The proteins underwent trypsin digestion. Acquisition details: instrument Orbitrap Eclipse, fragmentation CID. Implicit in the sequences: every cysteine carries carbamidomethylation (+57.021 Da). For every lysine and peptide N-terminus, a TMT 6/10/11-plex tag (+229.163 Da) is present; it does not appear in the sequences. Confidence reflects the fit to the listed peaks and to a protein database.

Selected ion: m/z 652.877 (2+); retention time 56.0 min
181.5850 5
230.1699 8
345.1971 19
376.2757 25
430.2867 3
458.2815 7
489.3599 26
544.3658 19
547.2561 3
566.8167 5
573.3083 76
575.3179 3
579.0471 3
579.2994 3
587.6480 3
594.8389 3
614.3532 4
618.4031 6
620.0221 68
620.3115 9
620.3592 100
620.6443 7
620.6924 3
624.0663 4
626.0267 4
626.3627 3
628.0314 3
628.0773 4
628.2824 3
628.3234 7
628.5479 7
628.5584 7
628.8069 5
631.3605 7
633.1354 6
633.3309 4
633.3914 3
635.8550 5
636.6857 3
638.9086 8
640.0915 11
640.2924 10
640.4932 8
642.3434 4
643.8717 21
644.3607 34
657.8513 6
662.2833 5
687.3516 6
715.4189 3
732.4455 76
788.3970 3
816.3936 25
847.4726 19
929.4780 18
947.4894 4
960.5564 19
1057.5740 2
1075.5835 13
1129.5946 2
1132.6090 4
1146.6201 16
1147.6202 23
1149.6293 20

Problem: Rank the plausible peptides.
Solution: DIDNELK
Reliability: 99%

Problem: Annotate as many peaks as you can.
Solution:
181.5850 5 ?
230.1699 8 intact tag
345.1971 19 b1
376.2757 25 y1
430.2867 3 a2
458.2815 7 b2
489.3599 26 y2
544.3658 19 ?
547.2561 3 ?
566.8167 5 ?
573.3083 76 b3
575.3179 3 ?
579.0471 3 ?
579.2994 3 ?
587.6480 3 ?
594.8389 3 ?
614.3532 4 ?
618.4031 6 y3
620.0221 68 ?
620.3115 9 ?
620.3592 100 ?
620.6443 7 ?
620.6924 3 ?
624.0663 4 ?
626.0267 4 ?
626.3627 3 ?
628.0314 3 ?
628.0773 4 ?
628.2824 3 ?
628.3234 7 ?
628.5479 7 ?
628.5584 7 ?
628.8069 5 ?
631.3605 7 ?
633.1354 6 ?
633.3309 4 ?
633.3914 3 ?
635.8550 5 ?
636.6857 3 ?
638.9086 8 ?
640.0915 11 ?
640.2924 10 ?
640.4932 8 ?
642.3434 4 ?
643.8717 21 precursor-H2O^2
644.3607 34 precursor-NH3^2
657.8513 6 ?
662.2833 5 ?
687.3516 6 b4
715.4189 3 y4-NH3
732.4455 76 y4
788.3970 3 a5
816.3936 25 b5
847.4726 19 y5
929.4780 18 b6
947.4894 4 ?
960.5564 19 y6
1057.5740 2 ?
1075.5835 13 ?
1129.5946 2 ?
1132.6090 4 ?
1146.6201 16 ?
1147.6202 23 ?
1149.6293 20 ?

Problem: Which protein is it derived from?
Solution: 26S proteasome regulatory subunit RPN10, putative (PF3D7_0807800, Q8IAR6), residues 258 to 264.

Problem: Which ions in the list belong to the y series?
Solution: y1, y2, y3, y4, y5 and y6.